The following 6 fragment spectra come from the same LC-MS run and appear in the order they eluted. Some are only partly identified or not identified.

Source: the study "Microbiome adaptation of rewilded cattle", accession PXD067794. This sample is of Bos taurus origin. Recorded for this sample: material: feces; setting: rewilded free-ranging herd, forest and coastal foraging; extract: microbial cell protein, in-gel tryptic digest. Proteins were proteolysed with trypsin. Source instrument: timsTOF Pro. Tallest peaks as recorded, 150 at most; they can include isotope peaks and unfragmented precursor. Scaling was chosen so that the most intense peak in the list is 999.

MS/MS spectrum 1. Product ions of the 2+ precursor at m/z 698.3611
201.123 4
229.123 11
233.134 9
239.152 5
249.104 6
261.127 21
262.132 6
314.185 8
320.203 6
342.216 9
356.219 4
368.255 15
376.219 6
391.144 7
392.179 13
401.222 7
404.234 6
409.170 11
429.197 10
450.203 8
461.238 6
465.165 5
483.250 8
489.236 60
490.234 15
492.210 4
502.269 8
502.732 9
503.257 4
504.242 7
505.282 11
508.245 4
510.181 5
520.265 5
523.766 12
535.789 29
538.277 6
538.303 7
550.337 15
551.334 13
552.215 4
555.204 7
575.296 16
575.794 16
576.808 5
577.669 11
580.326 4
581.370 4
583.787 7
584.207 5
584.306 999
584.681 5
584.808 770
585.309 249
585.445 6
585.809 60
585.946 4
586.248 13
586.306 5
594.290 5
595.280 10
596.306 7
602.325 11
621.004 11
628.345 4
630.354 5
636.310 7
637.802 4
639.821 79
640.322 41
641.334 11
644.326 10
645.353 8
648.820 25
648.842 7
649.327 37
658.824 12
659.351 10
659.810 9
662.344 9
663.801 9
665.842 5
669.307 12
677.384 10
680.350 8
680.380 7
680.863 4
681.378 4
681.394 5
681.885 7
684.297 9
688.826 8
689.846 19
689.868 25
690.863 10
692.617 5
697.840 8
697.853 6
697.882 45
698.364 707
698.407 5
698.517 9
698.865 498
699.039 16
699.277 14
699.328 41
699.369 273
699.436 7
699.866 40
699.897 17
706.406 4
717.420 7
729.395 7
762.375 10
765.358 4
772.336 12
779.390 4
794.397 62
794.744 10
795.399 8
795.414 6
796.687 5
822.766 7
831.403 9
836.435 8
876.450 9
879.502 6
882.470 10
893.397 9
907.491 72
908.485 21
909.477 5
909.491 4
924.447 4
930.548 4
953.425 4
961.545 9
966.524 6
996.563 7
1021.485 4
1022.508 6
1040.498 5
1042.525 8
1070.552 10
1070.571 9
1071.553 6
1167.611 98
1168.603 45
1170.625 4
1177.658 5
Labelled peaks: a2 201.123; b2 229.123; a4 461.238; b4 489.236; b4 M+1 490.234; y8^2 535.789; y4 550.337; y9-18^2 575.296; y9-18^2 M+1 575.794; y9^2 584.306; y9^2 M+1 584.808; y9^2 M+2 585.309; y9^2 M+3 585.809; b5 602.325; y10-18^2 639.821; y10-18^2 M+1 640.322; y10^2 648.820; y10^2 M+1 649.327; y5-17 662.344; parent-17^2 689.846; parent^2 698.364; parent^2 M+1 698.865; y6 794.397; y6 M+1 795.399; y7 907.491; y8 1070.552; y8 M+1 1071.553; y9 1167.611
Call: VQ[Deamidated]PYLDEFQKK
Probability correct: 0.99
Modifications: deamidation on Q2
Formula: C65H98N14O20
Cleavages seen: 6 of 10
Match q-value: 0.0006

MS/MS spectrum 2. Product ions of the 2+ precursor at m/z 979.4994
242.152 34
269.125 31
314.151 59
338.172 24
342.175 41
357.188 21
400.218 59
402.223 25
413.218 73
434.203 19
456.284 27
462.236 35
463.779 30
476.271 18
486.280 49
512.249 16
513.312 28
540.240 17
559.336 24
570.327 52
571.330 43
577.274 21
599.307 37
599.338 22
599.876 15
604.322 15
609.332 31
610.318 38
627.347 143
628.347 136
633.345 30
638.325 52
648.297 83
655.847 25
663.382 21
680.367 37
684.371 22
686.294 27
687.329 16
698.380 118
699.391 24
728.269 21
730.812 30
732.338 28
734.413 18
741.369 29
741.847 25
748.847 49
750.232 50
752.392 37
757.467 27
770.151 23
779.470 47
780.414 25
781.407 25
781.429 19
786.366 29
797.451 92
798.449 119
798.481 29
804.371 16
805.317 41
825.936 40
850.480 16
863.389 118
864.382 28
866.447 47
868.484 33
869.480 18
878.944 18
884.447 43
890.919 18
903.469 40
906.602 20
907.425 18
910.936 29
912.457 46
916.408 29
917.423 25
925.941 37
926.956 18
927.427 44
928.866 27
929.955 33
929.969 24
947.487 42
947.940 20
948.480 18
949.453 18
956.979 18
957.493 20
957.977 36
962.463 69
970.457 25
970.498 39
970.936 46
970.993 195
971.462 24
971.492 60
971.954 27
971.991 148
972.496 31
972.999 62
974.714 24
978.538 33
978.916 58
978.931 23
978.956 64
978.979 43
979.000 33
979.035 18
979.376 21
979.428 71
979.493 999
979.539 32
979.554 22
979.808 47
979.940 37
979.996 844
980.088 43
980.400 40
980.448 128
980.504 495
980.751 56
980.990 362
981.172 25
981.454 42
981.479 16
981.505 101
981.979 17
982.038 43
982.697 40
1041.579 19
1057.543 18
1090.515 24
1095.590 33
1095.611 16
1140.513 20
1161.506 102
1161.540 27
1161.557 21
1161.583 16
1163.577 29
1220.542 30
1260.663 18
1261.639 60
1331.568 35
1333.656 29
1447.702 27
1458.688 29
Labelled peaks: internal AVA 242.152; b3 342.175; y3-18 357.188; internal NATL 400.218; b4 413.218; y4 462.236; b6-18 609.332; b6-17 610.318; b6 627.347; y6 648.297; b7-18 680.367; b7 698.380; b8-17 780.414; b8 797.451; b9-18 850.480; y8 863.389; b9 868.484; b9 M+1 869.480; y18^2 929.969; parent-18^2 970.498; parent-17^2 970.993; parent-17^2 M+1 971.492; y10 1090.515; b11 1095.611; y11 1161.557
Call: VQNATLAVANITNADSAT[Formyl]R
Probability correct: 0.45
Runners-up: VQNATLAVANITNADS[Formyl]ATR [0.40]
These differ only in where the modification sits.

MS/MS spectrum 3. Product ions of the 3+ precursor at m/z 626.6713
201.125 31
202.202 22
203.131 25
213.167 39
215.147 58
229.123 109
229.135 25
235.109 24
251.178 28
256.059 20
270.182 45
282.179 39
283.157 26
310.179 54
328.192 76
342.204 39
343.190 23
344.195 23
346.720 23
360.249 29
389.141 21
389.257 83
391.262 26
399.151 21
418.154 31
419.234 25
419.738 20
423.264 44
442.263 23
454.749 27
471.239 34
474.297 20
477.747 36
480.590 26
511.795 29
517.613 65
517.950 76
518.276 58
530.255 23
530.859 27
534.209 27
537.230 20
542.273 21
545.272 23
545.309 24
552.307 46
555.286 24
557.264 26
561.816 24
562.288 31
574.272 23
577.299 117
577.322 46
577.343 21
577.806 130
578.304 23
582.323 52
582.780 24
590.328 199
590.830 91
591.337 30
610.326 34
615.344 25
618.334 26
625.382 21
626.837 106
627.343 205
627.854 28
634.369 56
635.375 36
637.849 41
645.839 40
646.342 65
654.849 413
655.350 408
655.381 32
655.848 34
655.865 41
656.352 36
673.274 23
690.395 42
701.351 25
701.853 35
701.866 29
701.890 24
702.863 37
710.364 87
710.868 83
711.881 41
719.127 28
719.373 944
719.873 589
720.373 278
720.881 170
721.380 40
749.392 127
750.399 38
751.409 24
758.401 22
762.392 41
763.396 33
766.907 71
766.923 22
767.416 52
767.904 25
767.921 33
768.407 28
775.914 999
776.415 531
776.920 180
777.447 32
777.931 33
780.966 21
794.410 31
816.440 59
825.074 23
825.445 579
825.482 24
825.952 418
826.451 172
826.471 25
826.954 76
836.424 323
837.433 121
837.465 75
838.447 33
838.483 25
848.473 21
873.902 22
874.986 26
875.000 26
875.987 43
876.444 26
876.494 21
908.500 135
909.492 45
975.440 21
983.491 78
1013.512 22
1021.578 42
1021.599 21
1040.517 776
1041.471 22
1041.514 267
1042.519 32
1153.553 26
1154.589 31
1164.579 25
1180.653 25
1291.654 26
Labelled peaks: a2 201.125; b2 229.123; b3-18 310.179; b3 328.192; internal VLE 342.204; y6^2 419.234; y6^2 M+1 419.738; b4-18 423.264; y7^2 454.749; y13^3 517.613; y13^3 M+1 517.950; y4-17 545.272; b5-18 552.307; y9^2 561.816; y4 562.288; y10^2 590.328; y10^2 M+1 590.830; y10^2 M+2 591.337; y11-18^2 645.839; y11-17^2 646.342; y11^2 654.849; y11^2 M+1 655.350; y11^2 M+2 655.848; y11^2 M+3 656.352; y5 690.395; y12-18^2 710.364; y12-18^2 M+1 710.868; y12^2 719.373; y12^2 M+1 719.873; y12^2 M+2 720.373; y12^2 M+3 720.881; y13-18^2 766.907; y13^2 775.914; y13^2 M+1 776.415; y13^2 M+2 776.920; y14-18^2 816.440; y14^2 825.445; y14^2 M+1 825.952; y14^2 M+2 826.451; y14^2 M+3 826.954; y6 837.465; y15^2 874.986; y7 908.500; y8 1021.578; y11-17 1291.654
Call: EVVLEEGTIAFKNW[Oxidation]VK
Probability correct: 0.70

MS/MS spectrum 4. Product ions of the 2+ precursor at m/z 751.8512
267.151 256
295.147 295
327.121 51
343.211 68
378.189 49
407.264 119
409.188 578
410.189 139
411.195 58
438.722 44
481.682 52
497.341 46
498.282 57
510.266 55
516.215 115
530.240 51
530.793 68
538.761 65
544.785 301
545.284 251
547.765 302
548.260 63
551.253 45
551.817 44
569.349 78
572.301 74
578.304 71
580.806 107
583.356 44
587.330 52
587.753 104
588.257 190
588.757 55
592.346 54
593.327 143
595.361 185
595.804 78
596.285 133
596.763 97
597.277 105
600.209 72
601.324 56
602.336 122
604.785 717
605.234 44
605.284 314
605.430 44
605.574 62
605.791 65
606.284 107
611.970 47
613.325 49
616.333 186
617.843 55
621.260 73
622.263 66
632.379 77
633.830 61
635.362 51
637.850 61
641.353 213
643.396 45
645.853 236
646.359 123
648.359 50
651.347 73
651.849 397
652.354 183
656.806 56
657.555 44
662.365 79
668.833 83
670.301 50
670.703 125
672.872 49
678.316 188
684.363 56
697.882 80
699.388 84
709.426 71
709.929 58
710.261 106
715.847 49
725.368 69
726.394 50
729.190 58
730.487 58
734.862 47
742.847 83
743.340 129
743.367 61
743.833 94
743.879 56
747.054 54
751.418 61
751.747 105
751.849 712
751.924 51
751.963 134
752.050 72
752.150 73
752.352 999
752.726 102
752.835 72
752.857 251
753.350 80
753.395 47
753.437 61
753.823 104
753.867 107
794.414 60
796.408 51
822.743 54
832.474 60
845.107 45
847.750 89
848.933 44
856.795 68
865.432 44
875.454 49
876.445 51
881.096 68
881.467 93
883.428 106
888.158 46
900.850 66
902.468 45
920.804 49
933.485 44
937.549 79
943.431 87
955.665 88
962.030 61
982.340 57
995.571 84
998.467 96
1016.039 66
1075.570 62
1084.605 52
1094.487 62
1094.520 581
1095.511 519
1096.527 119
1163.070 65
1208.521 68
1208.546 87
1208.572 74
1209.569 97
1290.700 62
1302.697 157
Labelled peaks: a2 267.151; b2 295.147; y3 407.264; b3 409.188; b3 M+1 410.189; b3 M+2 411.195; y9-18^2 538.761; y9^2 547.765; y5 593.327; y10^2 604.785; y10^2 M+1 605.284; y10^2 M+2 605.791; b5 621.260; y11^2 678.316; parent-18^2 742.847; parent-17^2 743.340; parent^2 751.849; y9 1094.520; y10 1208.546
Call: FFNPDSW[Oxidation]ADLFK
Probability correct: 0.60

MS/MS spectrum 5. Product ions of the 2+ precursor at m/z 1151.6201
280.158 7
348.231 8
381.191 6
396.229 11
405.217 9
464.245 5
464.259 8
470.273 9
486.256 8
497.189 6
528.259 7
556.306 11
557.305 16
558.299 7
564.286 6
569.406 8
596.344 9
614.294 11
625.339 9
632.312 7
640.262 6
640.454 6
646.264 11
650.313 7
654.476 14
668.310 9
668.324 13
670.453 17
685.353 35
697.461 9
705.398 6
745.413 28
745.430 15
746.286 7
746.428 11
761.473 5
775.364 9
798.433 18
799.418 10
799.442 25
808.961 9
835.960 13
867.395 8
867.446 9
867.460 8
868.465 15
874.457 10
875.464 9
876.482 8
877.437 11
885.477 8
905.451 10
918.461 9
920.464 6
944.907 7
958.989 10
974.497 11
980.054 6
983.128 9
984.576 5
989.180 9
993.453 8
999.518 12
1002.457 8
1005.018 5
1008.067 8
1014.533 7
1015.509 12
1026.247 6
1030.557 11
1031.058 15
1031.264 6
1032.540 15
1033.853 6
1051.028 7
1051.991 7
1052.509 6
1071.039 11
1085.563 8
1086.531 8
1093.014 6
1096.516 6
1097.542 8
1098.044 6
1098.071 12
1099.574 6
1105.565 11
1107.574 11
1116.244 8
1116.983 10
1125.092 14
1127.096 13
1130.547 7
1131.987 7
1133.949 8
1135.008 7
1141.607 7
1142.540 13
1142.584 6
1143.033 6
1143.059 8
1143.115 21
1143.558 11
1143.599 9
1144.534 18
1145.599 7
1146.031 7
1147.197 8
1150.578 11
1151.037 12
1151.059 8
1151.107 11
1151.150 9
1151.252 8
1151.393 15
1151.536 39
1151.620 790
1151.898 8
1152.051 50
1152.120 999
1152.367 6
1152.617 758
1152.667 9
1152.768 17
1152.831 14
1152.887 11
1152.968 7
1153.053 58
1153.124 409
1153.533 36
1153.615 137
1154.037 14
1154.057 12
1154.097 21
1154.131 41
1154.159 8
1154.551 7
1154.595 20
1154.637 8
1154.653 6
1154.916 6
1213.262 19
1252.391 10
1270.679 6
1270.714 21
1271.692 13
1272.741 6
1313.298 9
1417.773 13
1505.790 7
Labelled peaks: y4 464.259; b6 557.305; b7-17 668.324; b7 685.353; y7 745.430; y7 M+1 746.428; b8 798.433; b9-18 867.460; y8 874.457; y8 M+1 875.464; b9 885.477; b10-18 1014.533; b10-17 1015.509; y20^2 1030.557; y20^2 M+1 1031.058; b10 1032.540; parent-17^2 1143.115; parent^2 1151.620; parent^2 M+1 1152.120; parent^2 M+2 1152.617; y12 1270.714; y13 1417.773
Call: LQ[Deamidated]GGLSQLSFPLSVEPALGPYK
Probability correct: 0.65
Runners-up: LQGGLSQ[Deamidated]LSFPLSVEPALGPYK [0.15]
These differ only in where the modification sits.

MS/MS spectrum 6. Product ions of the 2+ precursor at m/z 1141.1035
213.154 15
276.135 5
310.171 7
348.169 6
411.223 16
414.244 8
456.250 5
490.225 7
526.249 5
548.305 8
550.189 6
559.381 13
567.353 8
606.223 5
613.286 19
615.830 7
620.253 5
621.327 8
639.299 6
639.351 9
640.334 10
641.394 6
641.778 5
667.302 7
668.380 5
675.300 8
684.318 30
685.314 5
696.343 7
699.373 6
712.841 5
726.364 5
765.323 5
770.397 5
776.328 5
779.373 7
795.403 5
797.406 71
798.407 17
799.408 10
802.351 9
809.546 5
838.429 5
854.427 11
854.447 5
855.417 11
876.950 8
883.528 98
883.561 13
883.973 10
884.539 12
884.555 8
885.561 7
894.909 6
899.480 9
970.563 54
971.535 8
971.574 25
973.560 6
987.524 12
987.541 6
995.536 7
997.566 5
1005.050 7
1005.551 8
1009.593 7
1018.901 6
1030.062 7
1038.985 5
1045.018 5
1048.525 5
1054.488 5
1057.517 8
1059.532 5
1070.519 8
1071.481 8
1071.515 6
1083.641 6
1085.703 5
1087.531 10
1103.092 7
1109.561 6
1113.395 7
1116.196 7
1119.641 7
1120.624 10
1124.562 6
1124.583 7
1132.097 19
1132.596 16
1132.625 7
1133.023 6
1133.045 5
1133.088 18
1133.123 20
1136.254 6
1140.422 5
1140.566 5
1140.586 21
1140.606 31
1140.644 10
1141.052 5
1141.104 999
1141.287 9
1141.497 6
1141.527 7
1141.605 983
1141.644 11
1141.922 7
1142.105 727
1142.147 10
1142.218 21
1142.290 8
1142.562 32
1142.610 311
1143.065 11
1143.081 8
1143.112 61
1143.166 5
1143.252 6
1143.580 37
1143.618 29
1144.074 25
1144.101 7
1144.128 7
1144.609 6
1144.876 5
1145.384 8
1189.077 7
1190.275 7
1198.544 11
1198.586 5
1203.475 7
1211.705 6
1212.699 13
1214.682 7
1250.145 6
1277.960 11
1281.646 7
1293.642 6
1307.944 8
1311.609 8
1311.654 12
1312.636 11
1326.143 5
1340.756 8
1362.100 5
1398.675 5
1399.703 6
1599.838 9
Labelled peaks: internal PLEA 411.223; b6 613.286; b7 684.318; b8 797.406; b8 M+1 798.407; b8 M+2 799.408; b9 854.427; y9 883.528; y9 M+1 884.539; y19^2 899.480; y10 970.563; y10 M+1 971.574; y21-18^2 995.536; b11 1070.519; b11 M+1 1071.515; y11 1083.641; parent-18^2 1132.097; parent-18^2 M+1 1132.596; parent^2 1141.104; b13 1198.544; y13 1211.705; b14-18 1293.642; b14 1311.654; y14 1340.756; b15 1398.675
Call: ASDPLEALGSEGALSPGGLASLLR
Probability correct: 0.90
Modifications: none
Formula: C98H165N27O35
Cleavages seen: 10 of 23
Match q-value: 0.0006
Cleavage: one end was not made by the enzyme